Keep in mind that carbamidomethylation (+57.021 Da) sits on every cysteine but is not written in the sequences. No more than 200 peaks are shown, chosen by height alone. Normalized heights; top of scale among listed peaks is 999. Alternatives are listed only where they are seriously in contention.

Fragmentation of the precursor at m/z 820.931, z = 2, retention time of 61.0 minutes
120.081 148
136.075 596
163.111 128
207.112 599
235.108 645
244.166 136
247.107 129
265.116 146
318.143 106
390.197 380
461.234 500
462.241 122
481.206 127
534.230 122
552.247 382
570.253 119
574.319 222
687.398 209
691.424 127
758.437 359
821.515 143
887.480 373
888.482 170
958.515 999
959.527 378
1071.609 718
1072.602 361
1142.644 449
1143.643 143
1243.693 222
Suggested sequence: SFYTAIAEALLANEK
How sure: 99%
Other contenders: none close
Modified residues: none | Molecular formula: C75H117N17O24 | Backbone bonds with an ion: 11 of 14 | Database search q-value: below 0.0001 | Taxon: Nezara viridula | Stretches of unproven order: S1-F2, N13-K15
Peaks accounted for:
958.515	y9
1071.609	y10
235.108	b2
207.112	a2
136.075	immonium Y
461.234	y4
1142.644	y11
552.247	b5-H2O
390.197	y3
959.527	y9 iso1
887.480	y8
758.437	y7
1243.693	y12
574.319	y5
687.398	y6
888.482	y8 iso1
120.081	immonium F
265.116	YT internal
1143.643	y11 iso1
247.107	YT-H2O internal
481.206	b4-H2O
462.241	y4 iso1
570.253	b5

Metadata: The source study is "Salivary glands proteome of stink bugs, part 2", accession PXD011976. In terms of species, the sample is from Nezara viridula. Conditions of this sample: material: salivary glands; sex and stage: mature female; extract: soluble protein extract, trypsin digest. The peptides come from proteins digested with trypsin. The spectra were recorded on Q Exactive Plus.